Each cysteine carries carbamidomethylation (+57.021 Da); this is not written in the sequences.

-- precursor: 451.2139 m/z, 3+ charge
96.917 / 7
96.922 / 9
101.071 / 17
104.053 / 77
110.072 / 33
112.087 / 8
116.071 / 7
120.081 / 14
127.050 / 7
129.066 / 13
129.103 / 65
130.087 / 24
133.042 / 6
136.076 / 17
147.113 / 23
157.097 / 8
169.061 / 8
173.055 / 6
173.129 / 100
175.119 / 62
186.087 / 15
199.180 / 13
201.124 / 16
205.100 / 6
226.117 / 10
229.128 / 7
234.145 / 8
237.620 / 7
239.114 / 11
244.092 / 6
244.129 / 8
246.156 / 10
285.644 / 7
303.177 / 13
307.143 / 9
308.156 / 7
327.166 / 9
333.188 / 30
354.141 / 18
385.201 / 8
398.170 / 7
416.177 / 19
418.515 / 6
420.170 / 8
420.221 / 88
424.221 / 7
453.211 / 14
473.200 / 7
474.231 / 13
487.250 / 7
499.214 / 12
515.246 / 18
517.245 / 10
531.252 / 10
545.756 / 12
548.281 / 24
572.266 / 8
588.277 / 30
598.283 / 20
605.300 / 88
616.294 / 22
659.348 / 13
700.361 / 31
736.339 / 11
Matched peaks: 173.129 int VT-CO, 605.300 y6, 420.221 y4, 104.053 immonium M, 175.119 y1, 588.277 y6-NH3, 333.188 y3, 548.281 y5, 616.294 b6, 598.283 b6-H2O, 416.177 b4, 515.246 b5, 101.071 immonium Q, 201.124 int VT, 186.087 int GQ, 736.339 y7, 246.156 y2, 517.245 y10-H2O^2, 531.252 y5-NH3, 112.087 immonium R-NH3, 244.129 int DK, 229.128 y2-NH3, 487.250 a5, 398.170 b4-H2O, 173.055 b2
Peptide: GDKN(deam)VTMGQSSAR (very high, 98%)
Modified residues: deamidation on N4
Backbone bonds with an ion: 10 of 12
Organism: Homo sapiens
Measured neutral mass: 1350.620 Da
Order not fixed by the main ion series: G1-D2, K3-N4

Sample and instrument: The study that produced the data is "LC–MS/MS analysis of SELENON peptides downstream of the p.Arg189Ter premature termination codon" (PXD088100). The sample was prepared from Homo sapiens. The sample was digested using trypsin. Precursors were fragmented using HCD; instrument: Q Exactive.